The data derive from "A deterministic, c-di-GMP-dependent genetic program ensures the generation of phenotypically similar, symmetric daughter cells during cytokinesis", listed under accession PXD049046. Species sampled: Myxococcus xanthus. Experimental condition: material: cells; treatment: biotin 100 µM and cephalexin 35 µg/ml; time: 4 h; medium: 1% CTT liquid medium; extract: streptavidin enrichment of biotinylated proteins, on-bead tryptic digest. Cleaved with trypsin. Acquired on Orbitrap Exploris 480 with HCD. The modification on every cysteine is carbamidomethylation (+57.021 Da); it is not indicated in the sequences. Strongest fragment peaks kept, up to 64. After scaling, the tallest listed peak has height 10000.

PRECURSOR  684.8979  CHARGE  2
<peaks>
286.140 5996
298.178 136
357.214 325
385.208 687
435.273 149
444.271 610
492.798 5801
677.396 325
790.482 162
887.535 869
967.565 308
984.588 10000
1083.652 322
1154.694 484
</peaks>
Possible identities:
- DVAVPPILEFLR, 99%
Modified residues: none
Molecular formula: C65H105N15O17
Cleavages seen: 7 of 11
Residues whose order the peaks leave open: D1-V2, L8-E9, F10-R12
Fragment annotation: y3 at 435.273 | y5 at 677.396 | y6 at 790.482 | y7 at 887.535 | y7++ at 444.271 | y8 at 984.588 | y8++ at 492.798 | y9 at 1083.652 | y10 at 1154.694 | b3 at 286.140 | b4 at 385.208 | y8-NH3 at 967.565 | a4 at 357.214